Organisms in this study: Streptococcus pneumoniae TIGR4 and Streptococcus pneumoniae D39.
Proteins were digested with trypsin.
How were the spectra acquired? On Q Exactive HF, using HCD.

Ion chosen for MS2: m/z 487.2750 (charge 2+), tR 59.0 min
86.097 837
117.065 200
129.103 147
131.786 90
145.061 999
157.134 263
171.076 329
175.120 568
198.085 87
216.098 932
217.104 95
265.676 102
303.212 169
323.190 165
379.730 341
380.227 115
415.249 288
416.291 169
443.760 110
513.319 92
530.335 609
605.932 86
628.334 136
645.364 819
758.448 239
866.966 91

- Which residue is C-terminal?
  It is arginine (R).

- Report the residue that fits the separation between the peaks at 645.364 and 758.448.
  The gap amounts to 113.084; the matching residue is leucine or isoleucine (L/I) at residue mass 113.084.

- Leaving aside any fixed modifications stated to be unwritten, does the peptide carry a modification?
  Modifications to report: none.

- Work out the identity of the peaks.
  175.120 → y1 +R
303.212 → y2 +K
416.291 → y3 +L
530.335 → y4 +N
265.676 → y4^2+
645.364 → y5 +D
323.190 → y5^2+
758.448 → y6 +L
379.730 → y6^2+
415.249 → y7^2+ +A
443.760 → y8^2+ +G
145.061 → b2 +SG
216.098 → b3 +A
513.319 → y4-17
628.334 → y5-17
198.085 → b3-18
117.065 → a2
86.097 → Imm-L/I

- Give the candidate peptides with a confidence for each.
  SGALDNLKR
ID confidence: 0.99

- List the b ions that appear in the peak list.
  b2 and b3.

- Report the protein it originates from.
  6,7-dimethyl-8-ribityllumazine synthase (ribH, Q04MR3, Streptococcus pneumoniae), residues 32 to 40.

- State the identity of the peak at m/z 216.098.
  Peak at m/z 216.098, assigned b3: the first 3 residues (SGA), charge 1+.

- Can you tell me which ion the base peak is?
  mz=145.061; ion=b2; description=the first 2 residues (SG), charge 1+